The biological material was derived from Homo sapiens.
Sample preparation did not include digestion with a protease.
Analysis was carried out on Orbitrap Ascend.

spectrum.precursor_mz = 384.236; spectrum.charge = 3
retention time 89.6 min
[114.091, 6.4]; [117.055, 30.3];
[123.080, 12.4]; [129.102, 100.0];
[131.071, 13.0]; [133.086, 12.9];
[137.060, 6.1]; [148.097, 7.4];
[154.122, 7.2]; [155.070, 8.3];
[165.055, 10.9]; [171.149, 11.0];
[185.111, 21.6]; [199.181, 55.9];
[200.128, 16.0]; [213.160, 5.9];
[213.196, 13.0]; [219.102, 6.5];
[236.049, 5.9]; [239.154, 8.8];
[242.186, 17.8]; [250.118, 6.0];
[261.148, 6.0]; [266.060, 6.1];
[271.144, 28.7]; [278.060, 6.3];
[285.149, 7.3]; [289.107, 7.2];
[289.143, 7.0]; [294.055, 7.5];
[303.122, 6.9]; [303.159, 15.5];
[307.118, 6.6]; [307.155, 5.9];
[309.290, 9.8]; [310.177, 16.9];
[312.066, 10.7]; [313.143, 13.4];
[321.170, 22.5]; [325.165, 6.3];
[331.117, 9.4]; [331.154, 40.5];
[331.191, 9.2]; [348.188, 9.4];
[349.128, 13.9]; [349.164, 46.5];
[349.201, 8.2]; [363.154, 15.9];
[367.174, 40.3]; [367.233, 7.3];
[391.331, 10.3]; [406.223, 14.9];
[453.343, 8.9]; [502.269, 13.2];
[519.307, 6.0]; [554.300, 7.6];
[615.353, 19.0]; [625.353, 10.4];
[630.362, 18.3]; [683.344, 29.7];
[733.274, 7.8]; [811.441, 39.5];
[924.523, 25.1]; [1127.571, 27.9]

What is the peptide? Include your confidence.
LLLKEMLKY (very high, 99%)

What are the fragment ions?
199.181 a_2 | 811.441 y_6 | 683.344 y_5 | 924.523 y_7 | 310.177 y_2 | 406.223 y_6++ | 554.300 y_4 | 519.307 y_8++

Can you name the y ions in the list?
y2, y4, y5, y6, y7 and y8.

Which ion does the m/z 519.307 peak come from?
The ion observed at m/z 519.307 is y_8++. It represents the last 8 residues (LLKEMLKY), charge 2+.